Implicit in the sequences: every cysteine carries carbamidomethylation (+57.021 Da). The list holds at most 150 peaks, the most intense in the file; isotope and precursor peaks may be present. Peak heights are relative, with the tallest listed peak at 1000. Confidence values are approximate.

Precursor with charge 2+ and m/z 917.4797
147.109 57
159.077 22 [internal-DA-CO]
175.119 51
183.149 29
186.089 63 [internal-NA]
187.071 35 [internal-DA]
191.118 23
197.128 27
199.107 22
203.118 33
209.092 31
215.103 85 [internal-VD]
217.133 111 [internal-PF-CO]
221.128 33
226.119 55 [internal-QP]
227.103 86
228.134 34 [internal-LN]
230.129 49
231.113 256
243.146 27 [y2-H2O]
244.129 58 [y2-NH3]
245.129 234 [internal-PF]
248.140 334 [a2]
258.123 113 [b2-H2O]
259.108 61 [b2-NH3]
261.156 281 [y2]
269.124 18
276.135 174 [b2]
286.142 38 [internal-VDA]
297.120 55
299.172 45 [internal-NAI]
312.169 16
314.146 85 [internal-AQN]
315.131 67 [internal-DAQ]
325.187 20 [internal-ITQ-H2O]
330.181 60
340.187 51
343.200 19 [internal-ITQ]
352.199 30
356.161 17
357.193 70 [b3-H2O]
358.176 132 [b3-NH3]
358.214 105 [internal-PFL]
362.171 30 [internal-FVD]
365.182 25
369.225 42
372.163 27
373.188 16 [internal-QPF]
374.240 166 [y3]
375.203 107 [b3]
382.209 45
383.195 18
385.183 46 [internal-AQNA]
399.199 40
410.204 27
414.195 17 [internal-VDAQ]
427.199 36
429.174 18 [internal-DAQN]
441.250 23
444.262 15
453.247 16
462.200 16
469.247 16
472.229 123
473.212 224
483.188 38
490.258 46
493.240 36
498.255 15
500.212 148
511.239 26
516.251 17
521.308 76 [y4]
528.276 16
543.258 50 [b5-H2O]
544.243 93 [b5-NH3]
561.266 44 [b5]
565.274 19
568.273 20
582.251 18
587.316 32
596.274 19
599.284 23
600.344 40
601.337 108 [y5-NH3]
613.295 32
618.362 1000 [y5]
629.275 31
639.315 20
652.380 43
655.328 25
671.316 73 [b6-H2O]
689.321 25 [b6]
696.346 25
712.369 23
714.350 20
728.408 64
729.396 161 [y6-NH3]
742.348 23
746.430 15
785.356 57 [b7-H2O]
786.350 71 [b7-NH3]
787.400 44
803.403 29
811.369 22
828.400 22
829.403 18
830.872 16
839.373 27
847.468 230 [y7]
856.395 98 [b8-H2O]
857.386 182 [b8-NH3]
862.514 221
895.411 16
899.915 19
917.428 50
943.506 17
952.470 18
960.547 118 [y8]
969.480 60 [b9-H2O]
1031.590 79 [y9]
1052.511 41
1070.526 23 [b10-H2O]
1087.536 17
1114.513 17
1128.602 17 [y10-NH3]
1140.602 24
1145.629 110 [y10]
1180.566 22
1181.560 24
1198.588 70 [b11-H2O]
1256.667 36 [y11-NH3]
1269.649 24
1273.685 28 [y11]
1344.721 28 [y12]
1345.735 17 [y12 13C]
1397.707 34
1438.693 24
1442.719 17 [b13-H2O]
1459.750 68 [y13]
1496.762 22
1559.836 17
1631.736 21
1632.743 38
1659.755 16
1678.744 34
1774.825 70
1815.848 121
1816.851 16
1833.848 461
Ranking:
- QFVDAQNAITQPFLNK, near certain
Matched intensity: 58%; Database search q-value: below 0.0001

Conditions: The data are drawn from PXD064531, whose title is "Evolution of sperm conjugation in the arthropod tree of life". Sample details: organism: Cuerna striata; material: spermatostyles (pooled from several males); extract: SDS-PAGE gel slice, in-gel tryptic digest; fraction: gel slice 2. The proteins underwent trypsin digestion. The experiment used Orbitrap Fusion Lumos as its mass spectrometer.